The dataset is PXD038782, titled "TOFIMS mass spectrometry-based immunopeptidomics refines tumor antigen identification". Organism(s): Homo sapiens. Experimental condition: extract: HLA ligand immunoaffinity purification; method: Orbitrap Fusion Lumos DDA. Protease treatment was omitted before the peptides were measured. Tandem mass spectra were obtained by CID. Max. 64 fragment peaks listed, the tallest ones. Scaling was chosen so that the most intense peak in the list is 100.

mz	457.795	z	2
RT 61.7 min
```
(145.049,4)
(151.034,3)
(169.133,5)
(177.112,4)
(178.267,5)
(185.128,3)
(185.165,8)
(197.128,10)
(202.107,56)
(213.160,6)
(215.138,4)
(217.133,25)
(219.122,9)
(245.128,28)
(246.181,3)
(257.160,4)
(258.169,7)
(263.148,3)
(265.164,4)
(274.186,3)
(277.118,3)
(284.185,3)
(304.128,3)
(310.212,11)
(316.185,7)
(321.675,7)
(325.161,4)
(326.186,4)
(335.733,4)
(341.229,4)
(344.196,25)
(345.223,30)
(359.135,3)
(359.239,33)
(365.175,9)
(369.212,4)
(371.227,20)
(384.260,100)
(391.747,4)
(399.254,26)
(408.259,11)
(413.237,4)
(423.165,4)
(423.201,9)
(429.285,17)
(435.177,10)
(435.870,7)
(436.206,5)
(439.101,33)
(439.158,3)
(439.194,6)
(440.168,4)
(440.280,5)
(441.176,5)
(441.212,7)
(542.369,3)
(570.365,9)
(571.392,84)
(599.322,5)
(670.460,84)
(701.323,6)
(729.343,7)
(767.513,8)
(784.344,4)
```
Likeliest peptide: FPVILARV
Estimated probability: 99%
Modifications: none
Theoretical neutral mass: 913.5749 Da
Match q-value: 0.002
Source protein: Leptin receptor gene-related protein (LEPROT, O15243)
Protein's organism: Homo sapiens
Observed mass: 913.575 Da
Peak labels: 274.19: y2, 345.22: y3, 571.39: y5, 670.46: y6, 335.73: y6(2+), 767.51: y7, 384.26: y7(2+), 245.13: b2, 344.20: b3, 570.37: b5, 399.25: b7(2+), 257.16: y2-17, 326.19: b3-18, 217.13: a2, 542.37: a5, 169.13: int. PV-28, 185.13: int. LA, 185.17: int. VI-28, 197.13: int. PV, 213.16: int. VI, 310.21: int. PVI, 341.23: int. LAR